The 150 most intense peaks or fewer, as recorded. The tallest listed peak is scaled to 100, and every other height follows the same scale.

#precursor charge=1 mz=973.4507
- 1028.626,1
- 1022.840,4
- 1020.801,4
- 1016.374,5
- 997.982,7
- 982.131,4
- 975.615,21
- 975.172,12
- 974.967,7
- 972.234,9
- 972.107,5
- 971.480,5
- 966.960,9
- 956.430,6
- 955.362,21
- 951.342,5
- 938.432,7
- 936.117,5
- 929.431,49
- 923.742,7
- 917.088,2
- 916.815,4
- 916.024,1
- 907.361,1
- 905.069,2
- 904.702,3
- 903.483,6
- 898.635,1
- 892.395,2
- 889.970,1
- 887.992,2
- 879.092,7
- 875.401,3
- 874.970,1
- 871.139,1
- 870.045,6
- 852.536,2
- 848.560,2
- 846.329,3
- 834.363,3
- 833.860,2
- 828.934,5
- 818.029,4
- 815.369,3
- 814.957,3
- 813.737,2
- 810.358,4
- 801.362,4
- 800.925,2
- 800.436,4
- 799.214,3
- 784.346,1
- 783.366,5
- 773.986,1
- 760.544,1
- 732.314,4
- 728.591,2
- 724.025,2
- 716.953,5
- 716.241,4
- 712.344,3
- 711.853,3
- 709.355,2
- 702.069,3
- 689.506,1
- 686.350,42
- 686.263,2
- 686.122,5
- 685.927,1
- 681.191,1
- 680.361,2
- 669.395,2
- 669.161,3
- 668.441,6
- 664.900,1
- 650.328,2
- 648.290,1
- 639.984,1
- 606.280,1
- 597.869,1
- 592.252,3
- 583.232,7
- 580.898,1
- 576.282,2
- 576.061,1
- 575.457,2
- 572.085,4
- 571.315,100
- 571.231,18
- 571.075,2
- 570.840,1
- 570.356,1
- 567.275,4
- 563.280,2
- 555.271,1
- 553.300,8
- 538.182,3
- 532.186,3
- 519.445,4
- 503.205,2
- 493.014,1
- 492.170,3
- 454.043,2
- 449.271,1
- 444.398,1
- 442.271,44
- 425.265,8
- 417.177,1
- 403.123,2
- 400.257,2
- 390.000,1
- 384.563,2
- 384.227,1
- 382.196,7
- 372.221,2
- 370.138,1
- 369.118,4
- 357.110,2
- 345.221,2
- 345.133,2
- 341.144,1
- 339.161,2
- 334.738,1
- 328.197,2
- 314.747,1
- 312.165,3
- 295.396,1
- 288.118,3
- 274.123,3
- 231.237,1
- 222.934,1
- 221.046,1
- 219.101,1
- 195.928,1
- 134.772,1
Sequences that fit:
* TADDEPLGR - strong
Formula: C39H64N12O17 | Calculated monoisotopic mass: 972.4512 Da | Precursor error: -8.0 ppm | Matched intensity: 33% | Bond coverage: 5 of 8 | Organism: Mus musculus | Observed mass: 972.443 Da
Fragment assignments:
- b3, 288.118
- y3, 345.221
- y4, 442.271
- b5, 532.186
- y5-18, 553.300
- y5, 571.315
- y6, 686.350
- y7-18, 783.366
- y7-17, 784.346
- y7, 801.362
- parent-17, 956.430

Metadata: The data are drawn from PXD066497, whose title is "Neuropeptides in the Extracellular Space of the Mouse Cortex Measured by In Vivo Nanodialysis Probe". Taxonomy: Mus musculus. The experiment did not involve protease digestion of the sample. MS/MS acquired on timsTOF Pro.